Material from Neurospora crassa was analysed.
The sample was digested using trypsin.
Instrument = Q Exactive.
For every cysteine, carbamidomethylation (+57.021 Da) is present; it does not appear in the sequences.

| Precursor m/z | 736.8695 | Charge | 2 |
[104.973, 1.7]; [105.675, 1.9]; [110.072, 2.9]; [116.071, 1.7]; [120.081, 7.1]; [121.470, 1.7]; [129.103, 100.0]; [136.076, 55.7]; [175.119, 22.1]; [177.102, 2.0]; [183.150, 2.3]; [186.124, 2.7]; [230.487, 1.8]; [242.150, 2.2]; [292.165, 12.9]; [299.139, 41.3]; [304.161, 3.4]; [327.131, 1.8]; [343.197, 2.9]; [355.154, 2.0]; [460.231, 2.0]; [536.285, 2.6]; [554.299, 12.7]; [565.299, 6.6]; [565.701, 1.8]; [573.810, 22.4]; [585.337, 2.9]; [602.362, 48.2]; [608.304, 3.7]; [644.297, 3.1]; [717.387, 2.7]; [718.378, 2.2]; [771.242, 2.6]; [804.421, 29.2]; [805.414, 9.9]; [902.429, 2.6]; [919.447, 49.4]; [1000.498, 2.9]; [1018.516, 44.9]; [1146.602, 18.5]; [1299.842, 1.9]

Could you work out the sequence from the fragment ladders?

With m/z 736.8695 and charge 2+, the precursor has a neutral mass of 1471.724 Da.

y ladder as read from the C-terminus, with water plus a proton (19.018) as the base:
y1 175.119: +156.101 = R
y2 304.161: +129.042 = E
y 602.362: +298.201 = an unread stretch
y 717.387: +115.025 = D
y 804.421: +87.034 = S
y 919.447: +115.026 = D
y 1018.516: +99.069 = V
y 1146.602: +128.086 = K
Mass difference, last y ion to MH+: 326.13 = a mass that would fit Y + Y

The b series goes from the N-terminus, and its starting value is a proton (1.007):
b2 327.131: +326.124 = a mass that would fit Y + Y
b4 554.299: +227.168 = a gap consistent with K + V

Combined: [326.124]KVDSD[298.201]ER. These steps give only the mass of each gap.

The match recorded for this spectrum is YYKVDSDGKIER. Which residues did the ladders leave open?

326.124 = YY (calculated 326.127)
298.201 = GKI (calculated 298.200)
Whole peptide: calculated 1471.731 Da, measured 1471.724.

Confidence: near certain, 99%
Identified fragments:
* 136.076 = Y immonium
* 175.119 = y1
* 186.124 = GK internal
* 292.165 = YK internal
* 299.139 = a2
* 304.161 = y2
* 327.131 = b2
* 343.197 = KVD internal
* 460.231 = y8^2
* 536.285 = b4-H2O
* 554.299 = b4
* 565.299 = y10-NH3^2
* 573.810 = y10^2
* 585.337 = y5-NH3
* 602.362 = y5
* 717.387 = y6
* 804.421 = y7
* 902.429 = y8-NH3
* 919.447 = y8
* 1000.498 = y9-H2O
* 1018.516 = y9
* 1146.602 = y10